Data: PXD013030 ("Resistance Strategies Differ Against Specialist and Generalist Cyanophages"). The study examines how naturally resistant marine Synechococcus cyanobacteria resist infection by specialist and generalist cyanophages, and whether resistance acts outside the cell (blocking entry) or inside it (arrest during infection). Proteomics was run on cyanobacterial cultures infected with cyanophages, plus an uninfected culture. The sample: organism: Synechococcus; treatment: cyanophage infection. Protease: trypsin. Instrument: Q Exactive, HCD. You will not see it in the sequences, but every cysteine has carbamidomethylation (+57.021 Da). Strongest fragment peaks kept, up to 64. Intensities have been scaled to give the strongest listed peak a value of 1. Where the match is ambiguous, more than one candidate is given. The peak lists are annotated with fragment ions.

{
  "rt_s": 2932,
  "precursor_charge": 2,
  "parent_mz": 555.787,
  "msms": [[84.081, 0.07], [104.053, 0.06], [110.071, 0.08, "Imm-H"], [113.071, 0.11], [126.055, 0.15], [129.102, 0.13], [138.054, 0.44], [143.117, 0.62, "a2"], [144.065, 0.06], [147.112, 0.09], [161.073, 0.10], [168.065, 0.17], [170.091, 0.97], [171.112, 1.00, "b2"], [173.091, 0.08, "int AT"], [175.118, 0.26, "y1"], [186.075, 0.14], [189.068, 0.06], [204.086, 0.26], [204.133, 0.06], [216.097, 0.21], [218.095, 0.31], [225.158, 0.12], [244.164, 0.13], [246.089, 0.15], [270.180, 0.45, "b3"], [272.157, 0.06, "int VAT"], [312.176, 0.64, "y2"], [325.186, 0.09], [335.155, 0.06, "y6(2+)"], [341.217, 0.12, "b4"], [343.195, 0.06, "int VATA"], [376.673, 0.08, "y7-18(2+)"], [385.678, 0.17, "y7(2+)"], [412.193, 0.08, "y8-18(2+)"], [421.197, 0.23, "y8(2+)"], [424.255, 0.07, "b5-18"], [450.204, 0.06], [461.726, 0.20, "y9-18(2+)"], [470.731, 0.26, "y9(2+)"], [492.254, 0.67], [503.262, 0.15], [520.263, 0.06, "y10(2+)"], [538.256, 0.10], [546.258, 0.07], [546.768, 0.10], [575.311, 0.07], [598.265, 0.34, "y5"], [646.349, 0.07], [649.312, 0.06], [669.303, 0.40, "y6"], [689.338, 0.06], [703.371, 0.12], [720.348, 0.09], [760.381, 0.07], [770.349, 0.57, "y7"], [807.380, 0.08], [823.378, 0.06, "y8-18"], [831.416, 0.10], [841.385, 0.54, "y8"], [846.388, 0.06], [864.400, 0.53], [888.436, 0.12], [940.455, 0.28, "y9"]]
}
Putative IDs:
- AVVATAGNDHR [99%]
Mods: none
Molecular formula: C45H75N17O16
Cleavages seen: 8 of 10
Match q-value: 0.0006